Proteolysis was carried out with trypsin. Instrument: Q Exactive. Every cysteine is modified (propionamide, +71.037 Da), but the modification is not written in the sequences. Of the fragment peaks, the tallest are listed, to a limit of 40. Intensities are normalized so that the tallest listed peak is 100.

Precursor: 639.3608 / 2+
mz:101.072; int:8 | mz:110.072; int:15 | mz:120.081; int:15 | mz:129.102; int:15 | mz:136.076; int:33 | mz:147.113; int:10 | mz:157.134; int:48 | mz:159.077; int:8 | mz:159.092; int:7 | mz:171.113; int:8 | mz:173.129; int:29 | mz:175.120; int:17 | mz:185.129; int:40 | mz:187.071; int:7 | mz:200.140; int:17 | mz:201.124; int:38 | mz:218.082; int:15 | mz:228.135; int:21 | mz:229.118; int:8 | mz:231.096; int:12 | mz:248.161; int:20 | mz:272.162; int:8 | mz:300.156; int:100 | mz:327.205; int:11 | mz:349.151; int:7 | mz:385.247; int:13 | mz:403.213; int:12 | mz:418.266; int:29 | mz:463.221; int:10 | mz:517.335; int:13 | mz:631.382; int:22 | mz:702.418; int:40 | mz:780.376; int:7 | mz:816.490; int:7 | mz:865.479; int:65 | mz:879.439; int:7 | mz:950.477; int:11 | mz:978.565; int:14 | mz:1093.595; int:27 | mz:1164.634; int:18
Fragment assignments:
147.113,y1+ +K
248.161,y2+ +T
418.266,y4+ +GI
517.335,y5+ +V
631.382,y6+ +N
702.418,y7+ +A
865.479,y8+ +Y
978.565,y9+ +I
1093.595,y10+ +D
1164.634,y11+ +A
185.129,b2+ +IA
300.156,b3+ +D
129.102,y1-H2O+
157.134,a2+
272.162,a3+
159.077,AD-CO internal
171.113,GI internal
187.071,AD internal
201.124,DI-CO internal
229.118,DI internal
349.151,YAN internal
463.221,ADIY internal
136.076,immonium Y
Sequence: IADIYANVGITK
Chance of being right: 99%
Mods: none
Elemental formula: C58H96N14O18
Precursor mass error: +3.4 ppm
Share of listed intensity explained: 72%
Bonds covered: 10 of 11
Another precursor seems to contribute: TEVAVVYDPMR/2 at m/z 640.32, with y1+ 175.120, b2+ 231.096, y3+ 403.213, y6+ 780.376, y7+ 879.439, y8+ 950.477